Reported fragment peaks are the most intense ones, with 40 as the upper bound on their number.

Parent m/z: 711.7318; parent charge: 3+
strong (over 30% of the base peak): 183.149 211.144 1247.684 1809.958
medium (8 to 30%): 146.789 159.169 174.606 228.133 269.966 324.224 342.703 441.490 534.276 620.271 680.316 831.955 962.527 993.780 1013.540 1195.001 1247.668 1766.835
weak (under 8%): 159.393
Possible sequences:
- IPIFSASGLPHNEIAAQIVR (60%)
Neutral mass: 2132.174 Da
Ions assigned:
- 183.149: a2
- 211.144: b2
- 324.224: b3
- 831.955: y16^2
- 1247.684: y11
- 1809.958: y17

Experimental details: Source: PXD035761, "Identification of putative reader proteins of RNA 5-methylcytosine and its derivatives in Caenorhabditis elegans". The sample was taken from Caenorhabditis elegans. Conditions of this sample: material: whole worm lysate, RNA bait pulldown; time: gravid adult; medium: NGM plates with E. coli HB101. The proteins were cleaved with trypsin. The mass spectrometer used for acquisition was Q Exactive. Where isotope peaks gave a fragment's charge, it was converted to its singly charged m/z.